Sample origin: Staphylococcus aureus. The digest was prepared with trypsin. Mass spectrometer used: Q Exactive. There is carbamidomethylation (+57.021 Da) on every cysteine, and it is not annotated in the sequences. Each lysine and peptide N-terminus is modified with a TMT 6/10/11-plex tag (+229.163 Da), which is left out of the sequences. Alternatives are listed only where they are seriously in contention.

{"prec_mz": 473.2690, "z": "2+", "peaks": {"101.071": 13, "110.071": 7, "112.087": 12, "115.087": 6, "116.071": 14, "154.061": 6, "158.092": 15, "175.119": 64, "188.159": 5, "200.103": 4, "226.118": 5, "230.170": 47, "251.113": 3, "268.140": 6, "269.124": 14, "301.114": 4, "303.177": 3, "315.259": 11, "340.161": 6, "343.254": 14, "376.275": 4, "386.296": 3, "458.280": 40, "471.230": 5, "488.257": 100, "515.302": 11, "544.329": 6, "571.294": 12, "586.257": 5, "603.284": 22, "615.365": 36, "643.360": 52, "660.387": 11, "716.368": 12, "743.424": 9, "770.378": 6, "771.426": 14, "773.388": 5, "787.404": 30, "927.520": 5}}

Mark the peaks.
101.071 (imm(Q)) | 112.087 (imm(R-NH3)) | 158.092 (y(1)-NH3+) | 175.119 (y(1)+) | 200.103 (int(AQ)) | 230.170 (whole tag) | 301.114 (int(DGGA)) | 303.177 (y(2)+) | 315.259 (a(1)+) | 343.254 (b(1)+) | 458.280 (b(2)+) | 471.230 (y(5)-NH3+) | 488.257 (y(5)+) | 515.302 (b(3)+) | 586.257 (y(6)-NH3+) | 603.284 (y(6)+) | 615.365 (a(5)+) | 643.360 (b(5)+) | 743.424 (a(6)+) | 771.426 (b(6)+)

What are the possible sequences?
- LDGGAQR	98%

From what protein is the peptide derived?
Glyceraldehyde-3-phosphate dehydrogenase (gapA, P0A038), residues 228 to 234 (other genes whose proteins hold it: 10).

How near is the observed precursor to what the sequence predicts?
We calculate m/z 473.2694, so the error is -0.8 ppm.